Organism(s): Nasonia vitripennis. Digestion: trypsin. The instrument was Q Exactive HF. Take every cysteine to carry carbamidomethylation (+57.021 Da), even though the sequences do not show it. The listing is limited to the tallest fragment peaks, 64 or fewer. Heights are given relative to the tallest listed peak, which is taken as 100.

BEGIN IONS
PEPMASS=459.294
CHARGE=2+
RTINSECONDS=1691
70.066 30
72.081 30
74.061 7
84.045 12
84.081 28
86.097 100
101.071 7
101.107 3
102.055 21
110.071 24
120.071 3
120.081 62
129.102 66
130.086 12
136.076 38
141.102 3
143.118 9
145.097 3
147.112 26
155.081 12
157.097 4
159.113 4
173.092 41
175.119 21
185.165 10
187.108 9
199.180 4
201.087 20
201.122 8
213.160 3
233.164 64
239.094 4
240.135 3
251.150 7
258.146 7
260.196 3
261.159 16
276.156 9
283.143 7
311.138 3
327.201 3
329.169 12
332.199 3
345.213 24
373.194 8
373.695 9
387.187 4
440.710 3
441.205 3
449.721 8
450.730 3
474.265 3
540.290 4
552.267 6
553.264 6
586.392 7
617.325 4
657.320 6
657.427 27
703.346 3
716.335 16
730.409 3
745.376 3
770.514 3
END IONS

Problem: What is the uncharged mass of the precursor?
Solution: Result 916.573 Da; calc: (m/z − 1.00728) × 2.

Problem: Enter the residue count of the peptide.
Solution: It contains 8 residues.

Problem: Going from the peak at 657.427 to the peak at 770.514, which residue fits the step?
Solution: The interval measures 113.087 and matches leucine or isoleucine (L/I), residue mass 113.084.

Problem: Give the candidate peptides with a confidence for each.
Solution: FIALKPTK (confident)

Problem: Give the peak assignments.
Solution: imm P at 70.066; imm T at 74.061; imm K-NH3 at 84.081; imm L/I at 86.097; imm K at 101.107; imm F at 120.081; y1-H2O at 129.102; y1-NH3 at 130.086; y1 at 147.112; a2 at 233.164; b2 at 261.159; y3-H2O at 327.201; b3 at 332.199; y3 at 345.213; y5 at 586.392; y6 at 657.427; y7 at 770.514

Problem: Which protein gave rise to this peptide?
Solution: Aminotransferase class I/classII large domain-containing protein (A0A7M7Q0M7), residues 206 to 213 (not unique: other genes encoding it, 3).

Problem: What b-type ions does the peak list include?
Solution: b2 and b3.

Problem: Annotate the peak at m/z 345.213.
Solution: The annotation at m/z 345.213 is y3, which stands for the last 3 residues (PTK), charge 1+.